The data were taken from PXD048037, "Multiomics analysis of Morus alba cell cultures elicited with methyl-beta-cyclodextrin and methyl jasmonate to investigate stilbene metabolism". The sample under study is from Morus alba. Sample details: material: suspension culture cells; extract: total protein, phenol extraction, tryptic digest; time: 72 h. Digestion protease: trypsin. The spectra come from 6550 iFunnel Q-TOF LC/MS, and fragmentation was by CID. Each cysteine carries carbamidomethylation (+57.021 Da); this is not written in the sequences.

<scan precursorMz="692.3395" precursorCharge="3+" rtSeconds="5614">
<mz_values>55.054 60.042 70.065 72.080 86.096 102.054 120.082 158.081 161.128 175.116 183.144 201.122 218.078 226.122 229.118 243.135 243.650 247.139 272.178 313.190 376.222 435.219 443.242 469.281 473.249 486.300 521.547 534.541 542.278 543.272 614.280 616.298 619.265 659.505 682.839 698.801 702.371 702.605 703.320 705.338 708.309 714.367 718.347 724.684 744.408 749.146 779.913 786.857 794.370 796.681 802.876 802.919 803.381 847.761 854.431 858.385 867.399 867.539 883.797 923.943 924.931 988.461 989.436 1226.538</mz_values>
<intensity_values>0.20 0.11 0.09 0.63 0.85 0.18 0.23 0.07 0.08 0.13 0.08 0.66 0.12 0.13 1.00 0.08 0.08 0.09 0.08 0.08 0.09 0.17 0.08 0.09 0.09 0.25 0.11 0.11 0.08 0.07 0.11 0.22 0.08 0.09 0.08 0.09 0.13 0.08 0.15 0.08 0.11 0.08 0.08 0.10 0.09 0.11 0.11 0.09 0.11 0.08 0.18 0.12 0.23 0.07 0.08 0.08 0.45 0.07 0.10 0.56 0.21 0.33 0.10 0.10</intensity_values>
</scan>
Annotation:
| m/z | ion |
|---|---|
| 175.12 | y1 +R |
| 486.30 | y4 +PLT |
| 243.65 | y4^2 |
| 702.37 | y6 +SE |
| 543.27 | y9^2 +VD[Cation:Na]F |
| 802.88 | y14^2 |
| 867.40 | y15^2 +E |
| 923.94 | y16^2 +I |
| 616.30 | y16^3 |
| 988.46 | y17^2 +E |
| 229.12 | b2 +VE |
| 1226.54 | b11 |
| 469.28 | y4-NH3 |
| 794.37 | y14-NH3^2 |
| 858.39 | y15-H2O^2 |
| 201.12 | a2 |
| 70.07 | P immonium |
| 72.08 | V immonium |
| 86.10 | L/I immonium |
| 102.05 | E immonium |
| 120.08 | F immonium |
| 803.38 | y14^2 M+1 |
Peptide call: VEIESLFDGVDFSEPLTR and a sodium ion in place of a proton (+21.982 Da), position not fixed by the fragments
Est. probability: 0.90
Source protein: Luminal-binding protein 5 (L484_007819, W9RWI9) | Precursor neutral mass: 2073.997 Da